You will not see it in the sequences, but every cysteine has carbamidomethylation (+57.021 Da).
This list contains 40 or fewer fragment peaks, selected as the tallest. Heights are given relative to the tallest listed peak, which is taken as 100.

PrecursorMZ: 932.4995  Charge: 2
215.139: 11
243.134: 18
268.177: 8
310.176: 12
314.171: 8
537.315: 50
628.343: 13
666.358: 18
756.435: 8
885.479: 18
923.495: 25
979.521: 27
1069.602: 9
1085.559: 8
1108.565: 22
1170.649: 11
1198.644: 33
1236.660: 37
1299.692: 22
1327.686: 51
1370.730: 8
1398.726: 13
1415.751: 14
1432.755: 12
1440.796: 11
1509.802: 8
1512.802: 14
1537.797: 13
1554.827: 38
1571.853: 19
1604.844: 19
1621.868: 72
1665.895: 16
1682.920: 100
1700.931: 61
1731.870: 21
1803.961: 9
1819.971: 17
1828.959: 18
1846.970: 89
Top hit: LEATGRKEIAEEARKY 99%
Modified residues: none
Bonds covered: 11 of 15
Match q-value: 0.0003
Taxon: Caenorhabditis elegans
Peak labels: 310.176 [y2] | 537.315 [y4] | 666.358 [y5] | 979.521 [y8] | 1108.565 [y9] | 1236.660 [y10] | 1621.868 [y14] | 243.134 [b2] | 314.171 [b3] | 628.343 [b6] | 756.435 [b7] | 885.479 [b8] | 1069.602 [b10] | 1198.644 [b11] | 1327.686 [b12] | 1398.726 [b13] | 1554.827 [b14] | 1682.920 [b15] | 1432.755 [y12-NH3] | 1604.844 [y14-NH3] | 1537.797 [b14-NH3] | 1665.895 [b15-NH3] | 215.139 [a2] | 1170.649 [a11] | 1299.692 [a12] | 1370.730 [a13] | 923.495 [precursor-H2O²⁺]

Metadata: In terms of species, the sample is from Caenorhabditis elegans. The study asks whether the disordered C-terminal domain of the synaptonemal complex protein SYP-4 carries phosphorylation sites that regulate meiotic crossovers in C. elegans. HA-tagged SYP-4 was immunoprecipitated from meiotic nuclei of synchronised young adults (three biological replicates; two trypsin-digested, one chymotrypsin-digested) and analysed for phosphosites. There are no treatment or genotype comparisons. Conditions of this sample: strain: syp-4::ha(ie29); gfp::cosa-1(meIs8); genotype: HA-tagged SYP-4, GFP-tagged COSA-1; material: meiotic nuclei from germline; time: young adult (48 hours after L1); medium: peptone-enriched nematode growth medium with E. coli OP50; treatment: bait: anti-HA antibody (SYP-4::HA); extract: anti-HA immunoprecipitation, in-gel digestion. The protein sample was treated with chymotrypsin for digestion.